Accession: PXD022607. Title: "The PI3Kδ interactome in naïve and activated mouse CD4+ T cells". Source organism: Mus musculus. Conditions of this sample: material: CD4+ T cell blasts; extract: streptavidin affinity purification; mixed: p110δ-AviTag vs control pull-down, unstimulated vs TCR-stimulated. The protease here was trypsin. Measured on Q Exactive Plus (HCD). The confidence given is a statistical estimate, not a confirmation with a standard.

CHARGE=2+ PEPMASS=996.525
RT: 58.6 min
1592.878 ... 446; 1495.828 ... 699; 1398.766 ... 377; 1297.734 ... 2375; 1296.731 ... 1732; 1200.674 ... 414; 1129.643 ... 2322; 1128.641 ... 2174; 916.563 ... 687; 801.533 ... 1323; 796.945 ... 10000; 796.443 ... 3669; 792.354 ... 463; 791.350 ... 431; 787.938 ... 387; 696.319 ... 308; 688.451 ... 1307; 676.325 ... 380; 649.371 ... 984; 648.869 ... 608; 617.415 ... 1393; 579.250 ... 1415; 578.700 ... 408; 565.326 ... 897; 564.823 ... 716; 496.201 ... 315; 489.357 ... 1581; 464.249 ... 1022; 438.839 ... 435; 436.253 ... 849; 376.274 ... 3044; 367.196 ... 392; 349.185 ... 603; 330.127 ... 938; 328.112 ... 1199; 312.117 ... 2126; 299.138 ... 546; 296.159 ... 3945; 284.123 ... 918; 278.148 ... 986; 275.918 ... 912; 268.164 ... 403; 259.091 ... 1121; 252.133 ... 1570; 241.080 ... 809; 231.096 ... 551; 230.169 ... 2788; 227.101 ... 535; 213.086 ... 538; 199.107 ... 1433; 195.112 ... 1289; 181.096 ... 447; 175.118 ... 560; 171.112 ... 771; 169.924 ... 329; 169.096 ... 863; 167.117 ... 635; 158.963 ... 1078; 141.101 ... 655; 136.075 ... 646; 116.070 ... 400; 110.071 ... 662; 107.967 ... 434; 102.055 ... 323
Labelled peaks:
* 296.159 = internal PPT
* 796.443 = y13^2
* 376.274 = y1
* 230.169 = tag ion
* 1297.734 = y10+i
* 1129.643 = y8+i
* 1128.641 = y8
* 312.117 = b3-H2O
* 1296.731 = y10
* 489.357 = y2
* 617.415 = y3
* 801.533 = y5
* 688.451 = y4
* 328.112 = internal PDD
* 259.091 = b2
* 464.249 = internal PPTPA
* 278.148 = internal PPT-H2O
* 330.127 = b3
* 284.123 = internal APD
* 565.326 = y8^2+i
* 241.080 = b2-H2O
* 564.823 = y8^2
* 916.563 = y6
* 648.869 = y10^2
* 231.096 = a2
* 367.196 = internal APPT
* 787.938 = y13-NH3^2
* 102.055 = a1
* 496.201 = internal PAPDD
* 696.319 = b7
Sequence: EEAAPPTPAPDDLAQLK(+229.16)
Posterior probability: 0.99
Molecular formula: C85[13C]4H143N20[15N]O30; Calculated monoisotopic mass: 1991.0414 Da; Explained intensity: 56%; Bonds covered: 11 of 16; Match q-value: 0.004; Protein match: Protein LYRIC (Mtdh, Q80WJ7); Precursor neutral mass: 1991.035 Da; Stretches of unproven order: P5-T7, P8-A9, P10-D11